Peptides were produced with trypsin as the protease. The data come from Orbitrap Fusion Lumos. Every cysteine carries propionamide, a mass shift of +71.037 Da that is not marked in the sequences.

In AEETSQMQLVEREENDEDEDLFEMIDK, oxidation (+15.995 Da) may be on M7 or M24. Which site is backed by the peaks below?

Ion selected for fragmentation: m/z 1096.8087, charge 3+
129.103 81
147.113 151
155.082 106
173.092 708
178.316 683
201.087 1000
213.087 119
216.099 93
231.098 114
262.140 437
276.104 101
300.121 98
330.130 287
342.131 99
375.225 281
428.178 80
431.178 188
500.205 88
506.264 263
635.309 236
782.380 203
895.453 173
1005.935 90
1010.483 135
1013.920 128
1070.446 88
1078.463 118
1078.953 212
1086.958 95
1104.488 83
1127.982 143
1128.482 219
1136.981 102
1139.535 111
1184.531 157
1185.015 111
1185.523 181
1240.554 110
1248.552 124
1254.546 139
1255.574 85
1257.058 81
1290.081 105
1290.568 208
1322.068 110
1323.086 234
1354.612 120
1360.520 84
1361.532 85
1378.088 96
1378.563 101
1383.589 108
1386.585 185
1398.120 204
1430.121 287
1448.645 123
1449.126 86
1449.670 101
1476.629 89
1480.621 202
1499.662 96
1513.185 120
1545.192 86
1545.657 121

On the basis of y4 at 506.264, y5 at 635.309 and y6 at 782.380, the site that fits is M7, not M24. The modified residue is M7: AEETSQM[Oxidation]QLVEREENDEDEDLFEMIDK.

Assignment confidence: very strong, 99%
What each peak is:
129.103,y1-18
147.113,y1
173.092,a2
201.087,b2
213.087,internal-ET-18
216.099,internal-SQ
231.098,internal-ET
262.140,y2
276.104,internal-QM[Oxidation]
330.130,b3
375.225,y3
431.178,b4
500.205,b5-18
506.264,y4
635.309,y5
782.380,y6
895.453,y7
1010.483,y8
1013.920,y16^2
1078.463,y17^2
1127.982,y18^2
1128.482,y18^2 isotope
1139.535,y9
1184.531,y19^2
1248.552,y20^2
1254.546,y10
1290.081,y21-64^2
1322.068,y21^2
1383.589,y11
1480.621,y12-18